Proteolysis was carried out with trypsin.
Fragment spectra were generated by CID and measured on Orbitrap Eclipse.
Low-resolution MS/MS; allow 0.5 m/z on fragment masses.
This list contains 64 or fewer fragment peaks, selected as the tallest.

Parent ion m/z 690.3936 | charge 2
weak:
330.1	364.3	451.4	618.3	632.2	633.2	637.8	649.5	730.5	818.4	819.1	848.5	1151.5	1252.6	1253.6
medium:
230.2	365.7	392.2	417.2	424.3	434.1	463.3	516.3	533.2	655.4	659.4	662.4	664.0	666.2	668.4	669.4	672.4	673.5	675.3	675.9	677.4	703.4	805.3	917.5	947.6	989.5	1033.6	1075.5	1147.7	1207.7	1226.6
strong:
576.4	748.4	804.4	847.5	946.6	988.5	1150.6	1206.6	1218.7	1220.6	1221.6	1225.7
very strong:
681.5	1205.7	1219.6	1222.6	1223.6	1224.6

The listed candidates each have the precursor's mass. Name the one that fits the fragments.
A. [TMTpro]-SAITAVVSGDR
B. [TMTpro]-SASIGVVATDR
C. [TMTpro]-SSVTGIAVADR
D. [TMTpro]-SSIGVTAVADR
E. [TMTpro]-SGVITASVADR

A: [TMTpro]-SAITAVVSGDR. Matched b and y ions stand at 16 for A, 7 for B, 4 for C, 8 for D and 5 for E.

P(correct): 99%
Ion assignments:
1205.7,b10
681.5,prec-H2O²⁺
988.5,y10
946.6,b7
847.5,b6
804.4,y8
576.4,b3
1206.6,b10 isotope
748.4,b5
417.2,y4-NH3
463.3,b2
917.5,y9
392.2,b1
677.4,b4
1033.6,b8
434.1,y4
516.3,y5-NH3
659.4,b4-H2O
533.2,y5
989.5,y10 isotope
947.6,b7 isotope
805.3,y8 isotope
703.4,y7
330.1,y3-NH3
649.5,a4
730.5,b5-H2O
364.3,a1
848.5,b6 isotope